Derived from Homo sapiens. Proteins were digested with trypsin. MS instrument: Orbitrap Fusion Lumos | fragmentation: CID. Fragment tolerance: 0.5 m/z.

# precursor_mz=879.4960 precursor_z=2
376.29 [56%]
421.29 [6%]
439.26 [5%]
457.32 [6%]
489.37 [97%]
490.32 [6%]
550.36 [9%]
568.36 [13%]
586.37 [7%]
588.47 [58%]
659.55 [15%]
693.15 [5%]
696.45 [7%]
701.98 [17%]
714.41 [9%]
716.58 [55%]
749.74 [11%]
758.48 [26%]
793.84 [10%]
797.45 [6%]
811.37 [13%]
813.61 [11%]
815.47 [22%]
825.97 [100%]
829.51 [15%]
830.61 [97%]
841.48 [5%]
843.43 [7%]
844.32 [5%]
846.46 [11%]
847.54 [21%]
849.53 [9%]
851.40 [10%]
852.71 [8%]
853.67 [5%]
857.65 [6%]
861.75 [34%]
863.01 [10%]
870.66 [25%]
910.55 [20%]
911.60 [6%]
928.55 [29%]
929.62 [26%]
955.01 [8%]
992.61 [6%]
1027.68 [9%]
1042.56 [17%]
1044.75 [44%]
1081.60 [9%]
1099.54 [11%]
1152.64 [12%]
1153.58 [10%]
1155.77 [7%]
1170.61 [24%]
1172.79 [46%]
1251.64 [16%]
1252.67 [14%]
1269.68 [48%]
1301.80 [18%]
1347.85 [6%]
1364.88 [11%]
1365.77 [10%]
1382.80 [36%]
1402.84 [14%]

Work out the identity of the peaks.
489.37 -> y2, 830.61 -> y6, 588.47 -> y3, 376.29 -> y1, 716.58 -> y5, 1269.68 -> b12, 1172.79 -> y9, 1044.75 -> y8, 1382.80 -> b13, 928.55 -> b8, 758.48 -> y12^2+, 929.62 -> y7, 870.66 -> parent-18^2+, 1170.61 -> b11, 910.55 -> b8-18, 1301.80 -> y10, 1042.56 -> b9, 701.98 -> y11^2+, 1251.64 -> b12-18, 659.55 -> y4, 829.51 -> b7, 1402.84 -> y11, 568.36 -> b5-18, 811.37 -> b7-18, 1152.64 -> b11-18, 813.61 -> y6-17, 1099.54 -> b10, 714.41 -> b6, 1081.60 -> b10-18, 1027.68 -> y8-17, 1155.77 -> y9-17, 696.45 -> b6-18, 586.37 -> b5, 457.32 -> b4, 490.32 -> y2 13C, 693.15 -> y11-18^2+, 439.26 -> b4-18

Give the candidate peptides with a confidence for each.
EILTEQDVNGAVLK(tmt)
Match confidence: 99%

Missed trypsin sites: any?
No, none.

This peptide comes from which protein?
Sterile alpha motif domain-containing protein 9 (SAMD9, Q5K651), residues 34 to 47.

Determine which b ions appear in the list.
b4, b5, b6, b7, b8, b9, b10, b11, b12 and b13.

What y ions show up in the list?
y1, y2, y3, y4, y5, y6, y7, y8, y9, y10, y11 and y12.